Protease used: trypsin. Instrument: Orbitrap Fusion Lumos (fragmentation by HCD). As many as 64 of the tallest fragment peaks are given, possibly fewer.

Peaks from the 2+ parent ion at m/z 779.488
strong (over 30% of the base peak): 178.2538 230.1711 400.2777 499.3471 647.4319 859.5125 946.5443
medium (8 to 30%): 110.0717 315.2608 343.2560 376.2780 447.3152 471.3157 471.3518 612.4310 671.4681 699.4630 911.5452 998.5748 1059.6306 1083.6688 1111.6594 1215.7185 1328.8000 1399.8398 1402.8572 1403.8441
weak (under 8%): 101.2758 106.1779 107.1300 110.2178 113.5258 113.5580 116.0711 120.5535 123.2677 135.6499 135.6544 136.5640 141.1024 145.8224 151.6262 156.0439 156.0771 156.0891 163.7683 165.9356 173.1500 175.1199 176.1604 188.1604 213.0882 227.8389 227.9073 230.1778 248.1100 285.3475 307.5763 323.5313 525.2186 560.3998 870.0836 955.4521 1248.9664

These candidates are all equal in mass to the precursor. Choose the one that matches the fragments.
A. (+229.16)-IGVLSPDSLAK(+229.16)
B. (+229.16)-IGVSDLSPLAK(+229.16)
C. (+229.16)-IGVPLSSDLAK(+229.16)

Choice A ((+229.16)-IGVLSPDSLAK(+229.16)).

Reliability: 0.99
Fragment annotation: 230.1711 -> cleaved tag | 499.3471 -> b3 | 647.4319 -> y4 | 859.5125 -> y6 | 400.2777 -> b2 | 946.5443 -> y7 | 612.4310 -> b4 | 1215.7185 -> y10 | 376.2780 -> y1 | 343.2560 -> b1 | 699.4630 -> b5 | 471.3518 -> a3 | 911.5452 -> b7 | 1059.6306 -> y8 | 447.3152 -> y2 | 315.2608 -> a1 | 1111.6594 -> b9 | 671.4681 -> a5 | 998.5748 -> b8 | 1083.6688 -> a9 | 560.3998 -> y3 | 213.0882 -> internal PD